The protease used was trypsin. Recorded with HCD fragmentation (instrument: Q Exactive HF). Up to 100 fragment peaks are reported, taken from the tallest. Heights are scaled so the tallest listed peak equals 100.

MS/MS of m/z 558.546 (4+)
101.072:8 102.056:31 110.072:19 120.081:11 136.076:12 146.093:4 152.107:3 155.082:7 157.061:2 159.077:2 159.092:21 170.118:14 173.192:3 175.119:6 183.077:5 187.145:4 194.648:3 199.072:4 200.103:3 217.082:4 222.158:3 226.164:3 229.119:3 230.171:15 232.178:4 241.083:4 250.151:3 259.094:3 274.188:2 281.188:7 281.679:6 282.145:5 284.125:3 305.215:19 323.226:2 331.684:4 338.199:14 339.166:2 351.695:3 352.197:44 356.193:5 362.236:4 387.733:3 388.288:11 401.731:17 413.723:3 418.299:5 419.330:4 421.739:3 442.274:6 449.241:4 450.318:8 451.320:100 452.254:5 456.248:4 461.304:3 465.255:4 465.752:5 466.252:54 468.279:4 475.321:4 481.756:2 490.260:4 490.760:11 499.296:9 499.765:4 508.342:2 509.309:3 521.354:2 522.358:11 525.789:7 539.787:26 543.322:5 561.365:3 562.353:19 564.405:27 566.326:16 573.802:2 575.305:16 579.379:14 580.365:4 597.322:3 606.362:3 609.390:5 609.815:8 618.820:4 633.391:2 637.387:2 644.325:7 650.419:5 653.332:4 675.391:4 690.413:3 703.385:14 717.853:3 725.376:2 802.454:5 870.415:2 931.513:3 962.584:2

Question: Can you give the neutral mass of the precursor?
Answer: It is 2230.155 Da, since (m/z − 1.00728) × 4 gives that value.

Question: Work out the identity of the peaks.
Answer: 451.320 [y(1) +K[TMTpro]], 226.164 [y(1)^2], 579.379 [y(2) +Q], 650.419 [y(3) +A], 362.236 [b(1) +[TMTpro]-G], 509.309 [b(2) +F], 566.326 [b(3) +G], 703.385 [b(4) +H], 352.197 [b(4)^2], 802.454 [b(5) +V], 401.731 [b(5)^2], 466.252 [b(6)^2 +E], 539.787 [b(7)^2 +F], 575.305 [b(8)^2 +A], 618.820 [b(9)^2 +S], 561.365 [y(2)-18], 562.353 [y(2)-17], 281.679 [y(2)-17^2], 633.391 [y(3)-17], 609.815 [b(9)-18^2], 653.332 [b(10)-18^2], 717.853 [b(11)-18^2], 675.391 [a(4)], 159.077 [AS internal], 199.072 [SE-18 internal], 200.103 [AQ internal], 217.082 [SE internal], 229.119 [VE internal], 241.083 [EE-18 internal], 259.094 [EE internal], 101.072 [imm Q], 102.056 [imm E], 110.072 [imm H], 120.081 [imm F], 305.215 [intact tag]

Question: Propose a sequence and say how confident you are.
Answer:
  [TMTpro]-GFGHVEFASSEEAQK[TMTpro] (prob. 0.99)

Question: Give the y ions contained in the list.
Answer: y1, y2 and y3.

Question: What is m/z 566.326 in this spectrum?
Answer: The ion observed at m/z 566.326 is b(3). It represents the first 3 residues (GFG), charge 1+.

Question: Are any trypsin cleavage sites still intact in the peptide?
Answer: No site was missed.

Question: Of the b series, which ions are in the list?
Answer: b1, b2, b3, b4, b5, b6, b7, b8 and b9.